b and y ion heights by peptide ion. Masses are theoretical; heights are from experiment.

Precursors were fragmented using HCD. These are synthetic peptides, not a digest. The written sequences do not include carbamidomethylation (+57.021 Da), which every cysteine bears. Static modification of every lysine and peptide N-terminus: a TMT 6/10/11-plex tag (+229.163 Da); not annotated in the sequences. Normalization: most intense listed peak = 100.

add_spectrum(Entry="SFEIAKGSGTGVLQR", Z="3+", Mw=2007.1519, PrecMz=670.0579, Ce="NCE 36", peaks={175.119: (100, "y1"), 747.422: (100, "b11++"), 796.956: (100, "b12++"), 917.527: (67, "b14++"), 593.313: (50, "b3"), 708.430: (50, "y12++"), 853.498: (50, "b13++"), 874.474: (50, "y9"), 317.202: (33, "b1"), 567.850: (33, "b6++"), 616.370: (33, "y10++"), 651.888: (33, "y11++"), 706.397: (33, "b4"), 772.952: (33, "y13++"), 846.486: (33, "y14++"), 639.877: (17, "b8++"), 718.911: (17, "b10++"), 777.434: (17, "b5"), 817.453: (17, "y8")})

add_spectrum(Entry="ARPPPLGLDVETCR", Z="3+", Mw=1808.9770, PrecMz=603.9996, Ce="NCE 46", peaks={573.845: (100, "b9++"), 175.119: (49, "y1"), 664.308: (43, "y5"), 436.197: (21, "y3"), 374.737: (18, "b5++"), 779.335: (18, "y6"), 949.441: (18, "y8"), 301.207: (16, "b1"), 459.790: (16, "b7++"), 326.211: (13, "b4++"), 565.240: (13, "y4"), 918.572: (12, "b7"), 1159.578: (12, "y10"), 457.308: (10, "b2"), 516.332: (10, "b8++"), 229.158: (9, "b2++"), 277.684: (9, "b3++"), 1062.525: (9, "y9"), 1146.683: (9, "b9"), 431.279: (6, "b6++"), 1353.683: (6, "y12"), 628.819: (4, "y11++"), 892.419: (4, "y7"), 1256.630: (4, "y11"), 446.713: (3, "y7++"), 623.379: (3, "b10++"), 687.901: (3, "b11++"), 861.551: (3, "b6")})

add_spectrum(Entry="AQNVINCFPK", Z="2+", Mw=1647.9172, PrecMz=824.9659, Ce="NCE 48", peaks={543.309: (100, "b3"), 301.207: (75, "b1"), 429.266: (69, "b2"), 473.328: (54, "y2"), 642.377: (32, "b4"), 376.276: (27, "y1"), 755.461: (8, "b5"), 869.504: (5, "b6"), 620.397: (3, "y3"), 780.428: (1, "y4")})

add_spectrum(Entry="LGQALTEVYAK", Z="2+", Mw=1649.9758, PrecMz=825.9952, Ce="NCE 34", peaks={610.376: (100, "y3"), 376.276: (97, "y1"), 343.254: (93, "b1"), 528.334: (89, "b3"), 447.313: (84, "y2"), 599.371: (83, "b4"), 942.546: (71, "b7"), 712.456: (70, "b5"), 939.535: (68, "y6"), 709.445: (61, "y4"), 1041.614: (47, "b8"), 813.503: (43, "b6"), 838.487: (43, "y5"), 400.276: (40, "b2"), 1052.619: (30, "y7"), 1204.677: (27, "b9"), 1308.736: (27, "y10"), 1123.656: (25, "y8"), 1275.715: (15, "b10"), 1251.715: (7, "y9")})

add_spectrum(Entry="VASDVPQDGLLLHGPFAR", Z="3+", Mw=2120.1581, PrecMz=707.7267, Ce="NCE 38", peaks={602.335: (100, "b4"), 701.403: (92, "b5"), 547.299: (52, "y5"), 684.358: (45, "y6"), 342.682: (27, "y6++"), 797.442: (23, "y7"), 910.526: (14, "y8"), 490.277: (13, "y4"), 175.119: (10, "y1"), 798.456: (10, "b6"), 329.239: (9, "b1"), 1080.631: (8, "y10"), 1098.563: (8, "b9"), 1195.658: (7, "y11"), 399.224: (6, "y7++"), 400.276: (6, "b2"), 710.888: (6, "y13++"), 1041.541: (4, "b8"), 1211.647: (4, "b10"), 1324.731: (4, "b11"), 455.767: (3, "y8++"), 487.308: (3, "b3"), 540.819: (3, "y10++"), 1023.610: (3, "y9"), 1420.770: (3, "y13"), 246.156: (2, "y2"), 926.514: (2, "b7"), 1323.717: (2, "y12"), 598.333: (1, "y11++")})

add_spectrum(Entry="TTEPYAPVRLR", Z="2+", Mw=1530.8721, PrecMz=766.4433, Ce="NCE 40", peaks={175.119: (100, "y1"), 561.308: (66, "b3"), 331.218: (41, "b1"), 892.461: (34, "b6"), 971.578: (34, "y8"), 821.424: (30, "b5"), 432.266: (27, "b2"), 658.361: (14, "b4"), 288.203: (13, "y2"), 622.845: (11, "b9++"), 486.293: (9, "y8++"), 640.425: (9, "y5"), 1201.669: (9, "y10"), 679.388: (4, "b10++"), 711.462: (4, "y6"), 1088.583: (4, "b8"), 1100.621: (4, "y9"), 1244.684: (4, "b9"), 444.304: (3, "y3"), 601.338: (1, "y10++")})

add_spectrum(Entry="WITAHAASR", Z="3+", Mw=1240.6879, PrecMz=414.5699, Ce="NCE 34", peaks={404.225: (100, "y4"), 630.381: (40, "b3"), 271.146: (38, "y5++"), 701.418: (36, "b4"), 529.334: (32, "b2"), 333.188: (30, "y3"), 416.250: (30, "b1"), 541.284: (26, "y5"), 175.119: (16, "y1"), 419.742: (8, "b5++"), 713.369: (7, "y7"), 262.151: (4, "y2"), 826.453: (4, "y8"), 455.261: (3, "b6++"), 306.664: (2, "y6++"), 357.188: (2, "y7++"), 413.730: (1, "y8++"), 490.779: (1, "b7++")})

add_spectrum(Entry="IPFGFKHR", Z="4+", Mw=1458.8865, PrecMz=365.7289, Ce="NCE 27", peaks={437.266: (100, "y5++"), 343.254: (83, "b1"), 510.801: (23, "y6++"), 408.756: (11, "y4++"), 335.222: (7, "y3++"), 175.119: (6, "y1"), 291.847: (2, "y5+++"), 312.178: (2, "y2"), 373.220: (2, "y7+++"), 644.397: (2, "b4"), 272.840: (1, "y4+++"), 440.307: (1, "b2"), 587.375: (1, "b3")})

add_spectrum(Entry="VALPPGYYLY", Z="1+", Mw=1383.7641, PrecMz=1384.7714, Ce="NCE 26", peaks={872.419: (100, "y7"), 513.360: (46, "b3"), 1203.698: (13, "b9"), 1090.613: (11, "b8"), 400.276: (10, "b2"), 927.550: (8, "b7"), 610.413: (6, "b4"), 985.503: (5, "y8"), 329.239: (3, "b1"), 764.487: (2, "b6"), 775.366: (2, "y6"), 1056.540: (1, "y9")})

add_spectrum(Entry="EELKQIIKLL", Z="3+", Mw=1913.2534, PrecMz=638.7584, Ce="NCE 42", peaks={543.832: (100, "b5++"), 600.374: (84, "b6++"), 602.444: (60, "y3"), 488.255: (51, "b2"), 656.916: (47, "b7++"), 715.528: (43, "y4"), 479.802: (41, "b4++"), 359.213: (40, "b1"), 828.612: (20, "y5"), 778.531: (17, "y9++"), 956.671: (16, "y6"), 714.010: (13, "y8++"), 1086.656: (10, "b5"), 1199.740: (9, "b6"), 1312.824: (8, "b7"), 958.597: (5, "b4"), 245.186: (2, "y2")})